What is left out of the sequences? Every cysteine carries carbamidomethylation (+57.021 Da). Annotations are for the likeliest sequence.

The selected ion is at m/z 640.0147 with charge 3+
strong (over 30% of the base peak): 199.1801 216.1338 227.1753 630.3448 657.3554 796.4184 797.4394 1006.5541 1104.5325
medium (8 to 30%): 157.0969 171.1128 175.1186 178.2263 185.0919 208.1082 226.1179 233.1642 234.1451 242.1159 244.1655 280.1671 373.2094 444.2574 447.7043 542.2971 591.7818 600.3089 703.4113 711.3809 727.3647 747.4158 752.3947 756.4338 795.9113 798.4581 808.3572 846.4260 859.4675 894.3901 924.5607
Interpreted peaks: 171.11 (int GI) | 199.18 (a2) | 216.13 (y2-H2O) | 227.18 (b2) | 234.15 (y2) | 373.21 (int LTSA) | 447.70 (y8++) | 630.34 (y6) | 703.41 (y14-H3PO4++) | 752.39 (y14++) | 795.91 (y15++) | 796.42 (y8-H3PO4) | 797.44 (y16-H3PO4++) | 846.43 (y16++) | 894.39 (y8) | 1006.55 (y10-H3PO4) | 1104.53 (y10)
Leading candidate: LLTSALSKPLPS[Phospho]PEGISK
Confidence: probable
Alternative assignments: none close
Modifications: phosphorylation on S12
Theoretical neutral mass: 1917.0224 Da
Precursor error: -0.1 ppm
Intensity explained: 58%
Backbone bonds with an ion: 7 of 17
From protein: Family with sequence similarity 217, member B (Fam217b, A2AJW5)
Organism: Mus musculus
Measured neutral mass: 1917.022 Da
Stretches of unproven order: A5-K8, P9-L10, P11-S12, P13-I16, S17-K18

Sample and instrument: In terms of species, the sample is from Mus musculus. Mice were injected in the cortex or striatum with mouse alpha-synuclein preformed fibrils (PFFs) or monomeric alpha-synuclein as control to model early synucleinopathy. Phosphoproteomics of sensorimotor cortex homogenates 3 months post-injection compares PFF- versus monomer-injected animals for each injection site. Experimental condition: strain: C57; material: sensorimotor cortex homogenate; treatment: alpha-synuclein preformed fibrils; time: 3 months post-injection; extract: phosphopeptide enrichment (PolyMAC). Digest: trypsin. Which instrument and fragmentation? Orbitrap Fusion Lumos and HCD.